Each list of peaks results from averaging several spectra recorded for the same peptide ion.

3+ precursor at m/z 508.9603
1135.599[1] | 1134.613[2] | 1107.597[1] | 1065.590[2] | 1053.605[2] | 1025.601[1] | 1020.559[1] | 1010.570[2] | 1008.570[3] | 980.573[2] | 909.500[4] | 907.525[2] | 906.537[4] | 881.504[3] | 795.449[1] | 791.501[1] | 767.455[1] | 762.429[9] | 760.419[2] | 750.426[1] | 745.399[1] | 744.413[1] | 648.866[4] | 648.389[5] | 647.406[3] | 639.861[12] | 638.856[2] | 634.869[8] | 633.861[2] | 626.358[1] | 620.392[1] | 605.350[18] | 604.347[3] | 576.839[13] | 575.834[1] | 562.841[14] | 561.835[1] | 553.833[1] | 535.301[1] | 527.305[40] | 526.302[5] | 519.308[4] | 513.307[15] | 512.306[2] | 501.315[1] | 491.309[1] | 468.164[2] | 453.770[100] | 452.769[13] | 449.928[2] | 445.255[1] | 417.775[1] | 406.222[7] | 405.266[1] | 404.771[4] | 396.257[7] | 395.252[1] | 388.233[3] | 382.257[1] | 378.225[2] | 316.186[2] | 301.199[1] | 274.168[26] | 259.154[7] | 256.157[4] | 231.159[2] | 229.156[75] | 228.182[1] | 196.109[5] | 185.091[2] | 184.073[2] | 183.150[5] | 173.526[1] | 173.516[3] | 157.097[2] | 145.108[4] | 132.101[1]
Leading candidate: (itraq4)-NFIK(itraq4)DFVGSPI [near certain, 99%]
Mods: an iTRAQ 4-plex tag on the N-terminus and an iTRAQ 4-plex tag on K4; Chemical formula: C67[13C]6H113N15[15N]2O18; Monoisotopic mass: 1523.8591 Da; Intensity explained: 66%
Peak assignments: 132.101 y1 | 229.156 y2 | 316.186 y3 | 633.861 y10²⁺ | 259.154 b1 | 406.222 b2 | 519.308 b3 | 791.501 b4 | 396.257 b4²⁺ | 906.537 b5 | 453.770 b5²⁺ | 1053.605 b6 | 527.305 b6²⁺ | 576.839 b7²⁺ | 605.350 b8²⁺ | 648.866 b9²⁺ | 445.255 b5-NH3²⁺ | 639.861 b9-H2O²⁺ | 231.159 a1 | 378.225 a2 | 491.309 a3 | 1025.601 a6 | 157.097 internal VG | 185.091 internal SP | 388.233 internal K(itraq4)D | 501.315 internal IK(itraq4)D | 535.301 internal K(itraq4)DF | 648.389 internal FIK(itraq4)D | 145.108 cleaved tag | 907.525 b5 M+1

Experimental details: The origin of the sample is Plasmodium falciparum. Precursors were fragmented using HCD.